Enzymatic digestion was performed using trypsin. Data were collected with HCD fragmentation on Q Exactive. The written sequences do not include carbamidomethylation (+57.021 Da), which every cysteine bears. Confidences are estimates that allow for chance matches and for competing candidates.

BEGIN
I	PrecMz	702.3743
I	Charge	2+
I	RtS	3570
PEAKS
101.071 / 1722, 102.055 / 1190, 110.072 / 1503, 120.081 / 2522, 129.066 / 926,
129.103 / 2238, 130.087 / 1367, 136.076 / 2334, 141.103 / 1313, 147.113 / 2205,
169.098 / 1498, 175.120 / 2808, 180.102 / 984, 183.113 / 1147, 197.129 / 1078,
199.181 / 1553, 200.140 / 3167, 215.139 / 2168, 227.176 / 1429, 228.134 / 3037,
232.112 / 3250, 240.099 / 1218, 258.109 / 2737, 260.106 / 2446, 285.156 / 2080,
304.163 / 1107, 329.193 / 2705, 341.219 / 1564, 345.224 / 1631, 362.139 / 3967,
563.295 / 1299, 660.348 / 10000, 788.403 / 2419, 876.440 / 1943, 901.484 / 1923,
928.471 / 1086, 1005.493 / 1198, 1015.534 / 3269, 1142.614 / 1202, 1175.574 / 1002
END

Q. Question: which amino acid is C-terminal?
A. That is arginine (R).

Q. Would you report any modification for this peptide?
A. No modification to report.

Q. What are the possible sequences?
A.
#1 SSTLNLQPSFPGR | 99%

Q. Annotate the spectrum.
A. 175.120 is y1; 329.193 is y3; 563.295 is y5; 660.348 is y6; 788.403 is y7; 901.484 is y8; 1015.534 is y9; 928.471 is b9; 258.109 is b3-H2O; 341.219 is int. LNL; 101.071 is immonium Q; 120.081 is immonium F

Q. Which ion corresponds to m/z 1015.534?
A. m/z 1015.534 is y9: the last 9 residues (NLQPSFPGR), charge 1+.

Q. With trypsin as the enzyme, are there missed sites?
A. No missed sites.